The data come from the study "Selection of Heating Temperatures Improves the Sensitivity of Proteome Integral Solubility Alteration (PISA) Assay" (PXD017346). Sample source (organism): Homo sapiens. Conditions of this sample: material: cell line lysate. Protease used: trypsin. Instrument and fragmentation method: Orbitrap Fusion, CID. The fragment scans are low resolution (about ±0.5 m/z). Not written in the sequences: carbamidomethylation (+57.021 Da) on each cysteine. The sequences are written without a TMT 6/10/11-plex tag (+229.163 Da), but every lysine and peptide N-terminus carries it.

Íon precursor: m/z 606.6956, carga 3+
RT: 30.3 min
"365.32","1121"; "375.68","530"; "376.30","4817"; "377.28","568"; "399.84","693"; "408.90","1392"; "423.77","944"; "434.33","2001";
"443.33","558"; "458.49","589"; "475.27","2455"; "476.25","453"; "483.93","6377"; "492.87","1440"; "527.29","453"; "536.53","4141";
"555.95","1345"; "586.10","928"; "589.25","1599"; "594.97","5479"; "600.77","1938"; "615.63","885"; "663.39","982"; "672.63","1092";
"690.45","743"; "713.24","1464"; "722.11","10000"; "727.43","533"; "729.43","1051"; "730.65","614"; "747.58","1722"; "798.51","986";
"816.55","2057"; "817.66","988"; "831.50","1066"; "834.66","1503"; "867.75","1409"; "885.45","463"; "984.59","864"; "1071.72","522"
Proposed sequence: VEGVLASVSGTNVK
Match confidence: firm, 99%
Runners-up: -
Chemical formula: C74[13C]8H142N18[15N]2O25; Intensity explained: 76%; Bond coverage: 9 of 13; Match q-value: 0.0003; From protein: Protein strawberry notch homolog 1 (SBNO1, A3KN83); Residues: 1318-1331; Protein's organism: Homo sapiens; Neutral mass: 1817.065 Da; Order taken from the database: V1-L5
Explained peaks:
- b13^2, 722.11
- b8-18^2, 483.93
- y1, 376.30
- b9^2, 536.53
- y2, 475.27
- y6-18, 816.55
- b7-18^2, 434.33
- p-18^3, 600.77
- y5, 747.58
- y3, 589.25
- y6, 834.66
- b8^2, 492.87
- b10-18^2, 555.95
- y5-18, 729.43
- y6-18+i, 817.66
- b6, 798.51
- b12-18^2, 663.39
- b11^2, 615.63
- b8, 984.59
- y4, 690.45
- b6^2, 399.84
- y1+i, 377.28
- b7^2, 443.33
- b5, 727.43
- b9, 1071.72
- b7, 885.45
- y2+i, 476.25
- b9-18^2, 527.29